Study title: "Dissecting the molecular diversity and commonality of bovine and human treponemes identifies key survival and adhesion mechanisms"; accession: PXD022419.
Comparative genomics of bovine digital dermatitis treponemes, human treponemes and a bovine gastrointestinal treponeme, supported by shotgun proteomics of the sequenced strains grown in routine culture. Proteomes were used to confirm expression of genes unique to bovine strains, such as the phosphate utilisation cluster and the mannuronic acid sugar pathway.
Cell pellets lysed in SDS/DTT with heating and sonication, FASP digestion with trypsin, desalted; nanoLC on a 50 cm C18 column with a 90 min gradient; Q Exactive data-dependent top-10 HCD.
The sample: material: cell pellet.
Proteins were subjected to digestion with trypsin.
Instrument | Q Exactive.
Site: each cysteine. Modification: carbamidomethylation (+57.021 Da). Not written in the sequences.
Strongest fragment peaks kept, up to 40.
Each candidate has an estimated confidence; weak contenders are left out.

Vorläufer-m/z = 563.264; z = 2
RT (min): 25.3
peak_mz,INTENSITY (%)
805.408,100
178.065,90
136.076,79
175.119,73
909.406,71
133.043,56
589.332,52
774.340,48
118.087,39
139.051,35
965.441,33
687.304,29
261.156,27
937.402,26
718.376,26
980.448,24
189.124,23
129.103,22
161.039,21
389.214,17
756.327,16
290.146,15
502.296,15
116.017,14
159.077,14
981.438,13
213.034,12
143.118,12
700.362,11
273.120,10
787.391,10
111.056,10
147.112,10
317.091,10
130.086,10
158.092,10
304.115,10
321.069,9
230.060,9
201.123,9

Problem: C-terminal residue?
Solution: Valine (V).

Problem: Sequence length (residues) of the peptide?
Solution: Residue count: 11.

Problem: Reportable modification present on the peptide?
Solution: Nope.

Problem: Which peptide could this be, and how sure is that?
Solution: SAAERGDSYAV
Confidence: very high, 99%

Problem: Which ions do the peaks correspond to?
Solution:
y(1): 118.087
y(2): 189.124
b(2): 159.077
b(7): 687.304
b(8): 774.340
b(9): 937.402
b(8)-H2O: 756.327
a(9): 909.406
Imm-Y: 136.076